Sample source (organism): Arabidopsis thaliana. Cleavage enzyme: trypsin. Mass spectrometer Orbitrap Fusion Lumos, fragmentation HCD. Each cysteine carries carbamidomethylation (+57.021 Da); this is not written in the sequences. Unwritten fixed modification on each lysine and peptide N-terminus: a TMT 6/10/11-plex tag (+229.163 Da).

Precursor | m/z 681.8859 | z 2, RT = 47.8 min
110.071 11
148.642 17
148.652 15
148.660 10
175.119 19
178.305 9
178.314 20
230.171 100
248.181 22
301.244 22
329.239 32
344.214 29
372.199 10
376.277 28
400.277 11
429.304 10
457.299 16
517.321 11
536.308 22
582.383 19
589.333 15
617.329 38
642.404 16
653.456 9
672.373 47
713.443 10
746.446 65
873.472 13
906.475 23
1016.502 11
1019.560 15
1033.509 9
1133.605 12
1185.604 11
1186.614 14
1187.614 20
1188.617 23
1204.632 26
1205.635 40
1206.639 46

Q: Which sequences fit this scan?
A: NLCPICK
Conf.: 99%
Lower-ranked matches: n/a

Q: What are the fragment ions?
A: [(376.277, "y1"), (536.308, "y2"), (746.446, "y4"), (906.475, "y5"), (1019.560, "y6"), (344.214, "b1"), (457.299, "b2"), (617.329, "b3"), (429.304, "a2"), (589.333, "a3"), (230.171, "cleaved tag")]

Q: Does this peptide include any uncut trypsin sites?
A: Zero missed sites.